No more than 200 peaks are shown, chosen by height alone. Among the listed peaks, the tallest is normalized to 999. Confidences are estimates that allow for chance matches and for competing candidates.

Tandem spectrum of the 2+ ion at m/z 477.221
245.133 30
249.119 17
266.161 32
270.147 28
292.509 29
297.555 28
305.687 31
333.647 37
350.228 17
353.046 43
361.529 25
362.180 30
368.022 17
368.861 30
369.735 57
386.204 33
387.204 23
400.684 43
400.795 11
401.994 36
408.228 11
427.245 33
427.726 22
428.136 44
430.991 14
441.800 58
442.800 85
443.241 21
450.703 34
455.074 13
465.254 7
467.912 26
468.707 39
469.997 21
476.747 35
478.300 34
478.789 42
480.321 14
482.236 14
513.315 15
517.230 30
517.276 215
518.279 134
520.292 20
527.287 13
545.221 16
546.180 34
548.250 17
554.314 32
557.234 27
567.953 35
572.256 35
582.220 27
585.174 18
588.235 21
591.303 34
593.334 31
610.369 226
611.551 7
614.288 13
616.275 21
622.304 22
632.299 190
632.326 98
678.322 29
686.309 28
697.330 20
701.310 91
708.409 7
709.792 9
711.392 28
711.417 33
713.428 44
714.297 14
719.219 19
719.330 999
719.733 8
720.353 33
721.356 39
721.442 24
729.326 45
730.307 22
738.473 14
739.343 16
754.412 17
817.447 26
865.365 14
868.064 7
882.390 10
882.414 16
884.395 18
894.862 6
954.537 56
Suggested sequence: AYSDNEVR, probability 99%
PTMs: none; Formula: C39H60N12O16; Calculated mass: 952.4250 Da; Organism: Brucella abortus; Measured neutral mass: 952.427 Da; Stretches of unproven order: N5-R8
Marked peaks: 386.20 [y3-NH3], 468.71 [precursor-NH3 2+], 517.28 [y4], 518.28 [y4 iso1], 614.29 [y5-H2O], 632.30 [y5], 701.31 [y6-H2O], 719.33 [y6], 865.37 [y7-NH3], 882.39 [y7]

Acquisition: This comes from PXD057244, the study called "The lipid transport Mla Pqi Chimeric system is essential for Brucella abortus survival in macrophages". The sample analysed here came from Brucella abortus. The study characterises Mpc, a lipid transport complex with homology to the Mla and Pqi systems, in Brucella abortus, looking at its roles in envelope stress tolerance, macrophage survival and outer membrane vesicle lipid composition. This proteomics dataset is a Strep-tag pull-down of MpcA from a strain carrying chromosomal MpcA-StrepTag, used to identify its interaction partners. The sample: material: cell lysate; extract: Strep-tag affinity pull-down of MpcA (MagStrep XT beads). enzyme=trypsin. Analysis was carried out on timsTOF Pro.